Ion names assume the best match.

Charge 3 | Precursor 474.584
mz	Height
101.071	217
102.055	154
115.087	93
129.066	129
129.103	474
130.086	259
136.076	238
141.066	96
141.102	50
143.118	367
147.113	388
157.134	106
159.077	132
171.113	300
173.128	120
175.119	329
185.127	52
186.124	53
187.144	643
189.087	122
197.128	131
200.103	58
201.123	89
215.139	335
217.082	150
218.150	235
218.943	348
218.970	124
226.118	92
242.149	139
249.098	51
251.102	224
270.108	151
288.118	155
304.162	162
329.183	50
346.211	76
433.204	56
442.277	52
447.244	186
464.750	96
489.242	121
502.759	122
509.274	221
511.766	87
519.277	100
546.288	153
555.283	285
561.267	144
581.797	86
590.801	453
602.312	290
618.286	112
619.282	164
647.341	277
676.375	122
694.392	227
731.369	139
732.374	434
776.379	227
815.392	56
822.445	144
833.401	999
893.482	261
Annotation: y1 at 147.113, y2 at 218.150, y3 at 346.211, y4 at 509.274, y5 at 694.392, y6 at 822.445, y7 at 893.482, y7(2+) at 447.244, y8(2+) at 511.766, y9(2+) at 555.283, y10(2+) at 590.801, y11(2+) at 647.341, b2 at 129.066, b3 at 242.149, y1-H2O at 129.103, y1-NH3 at 130.086, y2-NH3 at 201.123, y3-NH3 at 329.183, y8-H2O(2+) at 502.759, y10-H2O(2+) at 581.797, a2 at 101.071, internal ASE-H2O at 270.108, internal ASE at 288.118, immonium E at 102.055, immonium Y at 136.076
Shortlist: {"AGIASEAQK[Carbamidomethyl]YQAK": "90%"}
PTMs: carbamidomethylation on K9
Theoretical neutral mass: 1420.7310 Da
Bond coverage: 11 of 12
Protein: Aconitate hydratase, mitochondrial (mAcon1, Q9VIE8)
Measured neutral mass: 1420.730 Da

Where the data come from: Biological source: Drosophila melanogaster. The sample: material: flight muscle. The digesting enzyme was trypsin. Peptides were fragmented with HCD and the spectra were recorded on Q Exactive HF.